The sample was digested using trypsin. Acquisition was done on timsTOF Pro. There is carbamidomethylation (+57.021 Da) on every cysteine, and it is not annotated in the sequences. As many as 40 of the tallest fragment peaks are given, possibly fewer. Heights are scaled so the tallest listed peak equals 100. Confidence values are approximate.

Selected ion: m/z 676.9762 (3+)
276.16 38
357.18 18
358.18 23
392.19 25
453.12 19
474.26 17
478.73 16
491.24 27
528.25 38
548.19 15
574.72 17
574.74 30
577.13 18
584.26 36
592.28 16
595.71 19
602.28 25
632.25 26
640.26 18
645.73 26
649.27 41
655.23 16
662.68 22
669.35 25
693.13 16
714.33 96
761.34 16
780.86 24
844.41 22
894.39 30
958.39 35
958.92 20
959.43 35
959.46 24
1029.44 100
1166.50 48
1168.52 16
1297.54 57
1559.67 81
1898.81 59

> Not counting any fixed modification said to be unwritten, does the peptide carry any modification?
No modification to report.

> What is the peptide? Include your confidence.
LQDIYVMHAEDWHDTR [99%]

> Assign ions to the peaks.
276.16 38 y2
357.18 18 b3
358.18 23 n/a
392.19 25 n/a
453.12 19 n/a
474.26 17 n/a
478.73 16 n/a
491.24 27 internal DIYV
528.25 38 y4
548.19 15 n/a
574.72 17 n/a
574.74 30 y9-H2O++
577.13 18 n/a
584.26 36 n/a
592.28 16 b10-NH3++
595.71 19 n/a
602.28 25 n/a
632.25 26 n/a
640.26 18 y10-H2O++
645.73 26 n/a
649.27 41 y10++
655.23 16 n/a
662.68 22 n/a
669.35 25 n/a
693.13 16 n/a
714.33 96 y5
761.34 16 n/a
780.86 24 n/a
844.41 22 n/a
894.39 30 y14++
958.39 35 y7
958.92 20 n/a
959.43 35 n/a
959.46 24 n/a
1029.44 100 y8
1166.50 48 y9
1168.52 16 n/a
1297.54 57 y10
1559.67 81 y12
1898.81 59 y15-NH3

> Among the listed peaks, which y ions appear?
y2, y4, y5, y7, y8, y9, y10, y12 and y14.

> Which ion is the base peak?
Assignment for m/z 1029.44: y8, i.e. the last 8 residues (AEDWHDTR), charge 1+.